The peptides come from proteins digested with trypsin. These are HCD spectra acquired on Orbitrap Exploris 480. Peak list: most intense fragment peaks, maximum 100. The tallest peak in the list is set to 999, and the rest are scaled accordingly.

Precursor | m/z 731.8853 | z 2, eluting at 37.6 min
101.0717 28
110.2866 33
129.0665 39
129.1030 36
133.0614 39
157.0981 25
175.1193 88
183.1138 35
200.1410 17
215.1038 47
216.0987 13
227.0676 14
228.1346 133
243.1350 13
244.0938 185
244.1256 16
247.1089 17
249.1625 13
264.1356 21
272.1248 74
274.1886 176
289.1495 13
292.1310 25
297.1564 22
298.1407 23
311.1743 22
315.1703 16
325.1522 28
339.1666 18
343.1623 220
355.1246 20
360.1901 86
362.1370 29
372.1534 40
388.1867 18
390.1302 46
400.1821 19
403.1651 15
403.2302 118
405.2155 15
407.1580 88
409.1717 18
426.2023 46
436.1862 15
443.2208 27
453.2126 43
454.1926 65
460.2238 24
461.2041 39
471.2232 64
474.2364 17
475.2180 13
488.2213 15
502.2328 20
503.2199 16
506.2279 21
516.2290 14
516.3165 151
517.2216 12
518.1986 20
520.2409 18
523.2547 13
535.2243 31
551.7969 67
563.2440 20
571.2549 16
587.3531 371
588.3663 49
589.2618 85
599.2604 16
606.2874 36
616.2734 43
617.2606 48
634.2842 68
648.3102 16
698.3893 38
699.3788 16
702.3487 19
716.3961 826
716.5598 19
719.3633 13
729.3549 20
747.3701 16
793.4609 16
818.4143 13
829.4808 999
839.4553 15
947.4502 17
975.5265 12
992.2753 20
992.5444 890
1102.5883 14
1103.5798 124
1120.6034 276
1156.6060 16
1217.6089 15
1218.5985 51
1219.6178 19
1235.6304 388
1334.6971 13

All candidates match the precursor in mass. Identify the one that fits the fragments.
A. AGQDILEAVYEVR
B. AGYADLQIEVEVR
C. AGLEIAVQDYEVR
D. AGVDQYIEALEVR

D, namely AGVDQYIEALEVR.

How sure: near certain
Peak assignments: y7 829.4808 | y8 992.5444 | y6 716.3961 | y10 1235.6304 | y5 587.3531 | y9 1120.6034 | b4 343.1623 | int(DQ) 244.0938 | y2 274.1886 | y4 516.3165 | b3 228.1346 | y9-NH3 1103.5798 | y3 403.2302 | y1 175.1193 | int(DQY) 407.1580 | int(GVD) 272.1248 | b6 634.2842 | y9-H2O++ 551.7969 | b5-NH3 454.1926 | b5 471.2232 | y10-NH3 1218.5985 | b6-NH3 617.2606 | int(VD) 215.1038 | b5-H2O 453.2126 | b6-H2O 616.2734 | b2 129.0665 | y6-H2O 698.3893 | a6 606.2874 | int(GV-CO) 129.1030 | b4-H2O 325.1522 | a2 101.0717 | int(QY) 292.1310 | int(GV) 157.0981 | int(VDQY) 506.2279 | int(QY-CO) 264.1356 | b7-H2O 729.3549 | int(GVDQ) 400.1821 | int(DQYI) 520.2409 | b9 947.4502 | a3 200.1410 | b7 747.3701 | y10-H2O 1217.6089 | int(QYI) 405.2155 | y9-H2O 1102.5883 | int(IE) 243.1350 | y11 1334.6971 | int(DQ-CO) 216.0987 | y8-NH3 975.5265